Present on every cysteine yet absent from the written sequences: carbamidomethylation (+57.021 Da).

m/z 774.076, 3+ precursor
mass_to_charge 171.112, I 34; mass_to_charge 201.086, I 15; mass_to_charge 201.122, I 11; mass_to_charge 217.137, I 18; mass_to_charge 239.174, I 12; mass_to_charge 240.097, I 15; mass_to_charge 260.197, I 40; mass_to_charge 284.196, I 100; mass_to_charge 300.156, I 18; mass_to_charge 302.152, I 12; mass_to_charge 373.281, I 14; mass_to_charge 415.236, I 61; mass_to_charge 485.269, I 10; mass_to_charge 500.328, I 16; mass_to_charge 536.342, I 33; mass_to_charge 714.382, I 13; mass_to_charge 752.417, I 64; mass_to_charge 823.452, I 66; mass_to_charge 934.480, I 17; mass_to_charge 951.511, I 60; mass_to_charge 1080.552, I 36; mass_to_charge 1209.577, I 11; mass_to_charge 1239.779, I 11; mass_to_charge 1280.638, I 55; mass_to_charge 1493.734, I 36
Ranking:
1) GIIMIGEIGGVAEEQASEYLLK (confidence 0.99)
Mods: none; Intensity explained: 86%; Backbone bonds with an ion: 13 of 21; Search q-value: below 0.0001; Protein: Succinate--CoA ligase [ADP/GDP-forming] subunit alpha, mitochondrial (NEZAVI_LOCUS9860, A0A9P0HFG9); Position in protein: 233-254; Protein's organism: Nezara viridula; Order taken from the database: G1-I2, I5-E7, G9-V11, A12-E13, S17-E18, L21-K22
Annotated peaks: 171.112 b2+; 201.086 int AE; 260.197 y2+; 284.196 b3+; 300.156 int IGE; 302.152 int MIG; 373.281 y3+; 415.236 b4+; 536.342 y4+; 714.382 b7+; 752.417 y6+; 823.452 y7+; 934.480 y8-NH3+; 951.511 y8+; 1080.552 y9+; 1280.638 y11+; 1493.734 y14+

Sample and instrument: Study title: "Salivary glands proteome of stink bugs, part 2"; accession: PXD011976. The sample under study is from Nezara viridula. Experimental condition: material: salivary glands; sex and stage: mature female; extract: soluble protein extract, trypsin digest. Cleavage enzyme: trypsin. Analysis was carried out on Q Exactive Plus.